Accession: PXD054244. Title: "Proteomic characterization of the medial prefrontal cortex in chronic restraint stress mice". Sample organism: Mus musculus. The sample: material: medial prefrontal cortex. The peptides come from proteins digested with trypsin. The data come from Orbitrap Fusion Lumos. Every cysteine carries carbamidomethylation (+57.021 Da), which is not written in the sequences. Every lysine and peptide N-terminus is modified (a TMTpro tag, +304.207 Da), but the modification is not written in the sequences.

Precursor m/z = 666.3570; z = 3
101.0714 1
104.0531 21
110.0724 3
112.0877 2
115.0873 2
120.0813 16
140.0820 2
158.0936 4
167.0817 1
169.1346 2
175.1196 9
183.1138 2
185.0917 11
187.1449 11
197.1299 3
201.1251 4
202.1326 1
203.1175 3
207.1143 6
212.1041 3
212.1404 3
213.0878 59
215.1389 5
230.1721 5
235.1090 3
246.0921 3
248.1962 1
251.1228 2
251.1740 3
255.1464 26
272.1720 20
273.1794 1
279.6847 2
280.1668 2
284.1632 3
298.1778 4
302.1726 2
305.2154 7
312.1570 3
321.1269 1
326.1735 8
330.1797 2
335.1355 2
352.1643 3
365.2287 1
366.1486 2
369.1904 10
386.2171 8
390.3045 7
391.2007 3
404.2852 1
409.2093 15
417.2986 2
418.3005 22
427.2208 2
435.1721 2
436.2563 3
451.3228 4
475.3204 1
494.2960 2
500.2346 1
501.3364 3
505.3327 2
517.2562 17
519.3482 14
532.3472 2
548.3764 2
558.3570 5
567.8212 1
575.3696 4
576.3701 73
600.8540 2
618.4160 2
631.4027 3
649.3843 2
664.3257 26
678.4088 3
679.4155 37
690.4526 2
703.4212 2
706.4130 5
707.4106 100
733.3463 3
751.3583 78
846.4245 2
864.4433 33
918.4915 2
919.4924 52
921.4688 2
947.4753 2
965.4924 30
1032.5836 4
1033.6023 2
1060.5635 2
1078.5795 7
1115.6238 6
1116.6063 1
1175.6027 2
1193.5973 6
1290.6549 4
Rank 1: LTGMPDLTLSFMNPR, probability 99%
Mods: only the fixed ones | Elemental formula: C82[13C]7H146N20[15N]2O25S2 | Monoisotopic mass: 1996.0446 Da | Bonds covered: 14 of 14 | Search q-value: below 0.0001 | Taxon: Mus musculus | Neutral mass: 1996.049 Da
Peaks accounted for: {"imm M": 104.0531, "imm R-NH3": 112.0877, "imm F": 120.0813, "y1-NH3": 158.0936, "y1": 175.1196, "int(LS-H2O)": 183.1138, "int(PD-CO)": 185.0917, "int(LT-CO)": 187.1449, "int(LT-H2O)": 197.1299, "int(LS)": 201.1251, "int(SF-CO)": 207.1143, "int(NP)": 212.1041, "int(PD)": 213.0878, "int(LT)": 215.1389, "int(SF)": 235.1090, "int(MN)": 246.0921, "y2-NH3": 255.1464, "y2": 272.1720, "int(TLS-H2O)": 284.1632, "int(TLS)": 302.1726, "tag ion": 305.2154, "int(PDL)": 326.1735, "int(SFM)": 366.1486, "y3-NH3": 369.1904, "y3": 386.2171, "a1": 390.3045, "b1": 418.3005, "int(PDLT)": 427.2208, "y4-NH3": 500.2346, "b2-H2O": 501.3364, "y4": 517.2562, "b2": 519.3482, "a3": 548.3764, "b3-H2O": 558.3570, "b3": 576.3701, "y5": 664.3257, "a4": 679.4155, "b4": 707.4106, "y6-H2O": 733.3463, "y6": 751.3583, "y7-H2O": 846.4245, "y7": 864.4433, "b6": 919.4924, "y8-H2O": 947.4753, "y8": 965.4924, "b7": 1032.5836, "y9-H2O": 1060.5635, "y9": 1078.5795, "b8-H2O": 1115.6238, "y10-H2O": 1175.6027, "y10": 1193.5973, "y11": 1290.6549}